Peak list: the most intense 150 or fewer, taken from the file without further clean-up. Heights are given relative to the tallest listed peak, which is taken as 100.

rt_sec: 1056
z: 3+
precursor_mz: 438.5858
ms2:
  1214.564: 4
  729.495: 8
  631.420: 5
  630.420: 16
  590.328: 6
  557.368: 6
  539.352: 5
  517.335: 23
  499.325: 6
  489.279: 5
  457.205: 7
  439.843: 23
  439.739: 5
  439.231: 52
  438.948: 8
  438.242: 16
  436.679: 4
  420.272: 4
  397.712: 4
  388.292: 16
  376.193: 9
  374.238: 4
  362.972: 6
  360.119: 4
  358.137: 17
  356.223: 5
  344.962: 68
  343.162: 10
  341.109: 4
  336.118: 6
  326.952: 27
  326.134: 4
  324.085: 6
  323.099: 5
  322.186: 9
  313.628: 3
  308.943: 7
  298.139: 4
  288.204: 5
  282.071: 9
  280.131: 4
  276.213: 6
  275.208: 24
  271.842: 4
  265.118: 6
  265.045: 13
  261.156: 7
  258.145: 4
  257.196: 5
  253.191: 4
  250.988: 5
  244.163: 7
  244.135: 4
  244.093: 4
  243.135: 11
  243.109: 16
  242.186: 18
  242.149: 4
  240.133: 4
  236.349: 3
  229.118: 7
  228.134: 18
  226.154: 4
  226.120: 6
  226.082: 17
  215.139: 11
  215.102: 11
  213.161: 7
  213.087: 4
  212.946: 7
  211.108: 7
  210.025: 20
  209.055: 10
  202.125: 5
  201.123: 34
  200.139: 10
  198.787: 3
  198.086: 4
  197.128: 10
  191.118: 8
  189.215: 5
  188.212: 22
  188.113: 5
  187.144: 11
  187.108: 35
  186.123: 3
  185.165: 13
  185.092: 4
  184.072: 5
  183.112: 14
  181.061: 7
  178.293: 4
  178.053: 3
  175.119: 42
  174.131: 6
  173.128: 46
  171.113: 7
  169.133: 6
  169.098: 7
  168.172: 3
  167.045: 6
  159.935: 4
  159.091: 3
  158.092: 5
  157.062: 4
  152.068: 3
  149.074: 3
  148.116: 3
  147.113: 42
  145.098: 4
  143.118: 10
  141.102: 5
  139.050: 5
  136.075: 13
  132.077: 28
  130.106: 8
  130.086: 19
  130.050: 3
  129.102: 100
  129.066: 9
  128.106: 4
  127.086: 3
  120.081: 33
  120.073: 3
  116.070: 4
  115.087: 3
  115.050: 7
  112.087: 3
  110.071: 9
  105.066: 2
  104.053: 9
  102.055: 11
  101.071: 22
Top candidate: NQDVQVLELKK (99%)
Modified residues: none | Chemical formula: C57H100N16O19 | Monoisotopic mass: 1312.7351 Da | Precursor mass error: +0.4 ppm | Observed mass: 1312.736 Da | Order not shown by the fragments: N1-Q2
Labelled peaks:
- 101.071: immonium Q
- 102.055: immonium E
- 129.102: y1-H2O
- 130.086: y1-NH3
- 130.106: y1-H2O isotope
- 147.113: y1
- 148.116: y1 isotope
- 226.082: b2-NH3
- 243.109: b2
- 257.196: y2-H2O
- 275.208: y2
- 276.213: y2 isotope
- 341.109: b3-NH3
- 358.137: b3
- 388.292: y3
- 420.272: y7-H2O++
- 457.205: b4
- 499.325: y4-H2O
- 517.335: y4
- 630.420: y5
- 631.420: y5 isotope
- 729.495: y6

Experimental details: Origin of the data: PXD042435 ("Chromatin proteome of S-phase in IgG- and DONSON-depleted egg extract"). Source organism: Xenopus laevis. Sample conditions: material: egg extract replicating chromatin; fraction: band 03. Protease for the digest: trypsin. MS used: Orbitrap Fusion Lumos.